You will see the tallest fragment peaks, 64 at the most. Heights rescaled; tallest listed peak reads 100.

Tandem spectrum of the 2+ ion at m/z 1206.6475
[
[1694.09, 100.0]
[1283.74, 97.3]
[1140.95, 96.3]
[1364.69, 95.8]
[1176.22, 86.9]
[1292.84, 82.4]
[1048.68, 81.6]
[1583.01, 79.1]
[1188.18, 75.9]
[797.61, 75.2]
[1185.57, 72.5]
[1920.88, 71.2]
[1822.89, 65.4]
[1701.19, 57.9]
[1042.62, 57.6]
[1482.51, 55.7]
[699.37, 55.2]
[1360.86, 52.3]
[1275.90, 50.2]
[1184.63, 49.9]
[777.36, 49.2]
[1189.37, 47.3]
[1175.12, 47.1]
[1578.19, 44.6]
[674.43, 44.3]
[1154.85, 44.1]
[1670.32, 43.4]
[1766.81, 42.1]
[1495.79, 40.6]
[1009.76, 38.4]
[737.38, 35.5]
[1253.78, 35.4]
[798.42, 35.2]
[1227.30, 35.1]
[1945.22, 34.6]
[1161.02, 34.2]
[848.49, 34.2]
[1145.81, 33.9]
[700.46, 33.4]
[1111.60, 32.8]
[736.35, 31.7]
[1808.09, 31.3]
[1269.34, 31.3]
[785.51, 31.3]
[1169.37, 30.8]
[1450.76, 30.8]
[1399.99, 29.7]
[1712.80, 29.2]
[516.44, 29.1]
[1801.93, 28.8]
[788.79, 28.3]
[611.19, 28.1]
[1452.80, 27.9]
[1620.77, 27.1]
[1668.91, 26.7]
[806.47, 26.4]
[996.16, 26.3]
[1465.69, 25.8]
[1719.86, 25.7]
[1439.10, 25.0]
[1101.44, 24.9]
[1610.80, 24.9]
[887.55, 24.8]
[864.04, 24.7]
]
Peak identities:
y7 848.49
y9 1048.68
y11 1275.90
y16 1801.93
b7 797.61
b9 1009.76
b15 1694.09
b7 isotope 798.42
Best hit: [Carbamidomethyl]-VVELLADIVQNISLEDSQIEK
Match confidence: possible
Lower-ranked matches: nothing close
Precursor neutral mass: 2411.280 Da

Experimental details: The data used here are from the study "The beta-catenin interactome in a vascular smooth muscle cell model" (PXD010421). The material is from Rattus norvegicus. Conditions of this sample: strain: A10 (ATCC CRL-1476); material: aortic vascular smooth muscle cells; medium: high glucose DMEM with 10% fetal bovine serum; treatment: rabbit serum control pull-down; extract: immunoprecipitate eluate. Digestion protease: trypsin. Fragmentation: CID; instrument: LTQ Orbitrap Elite. Expect fragment mass errors of up to 0.5 m/z.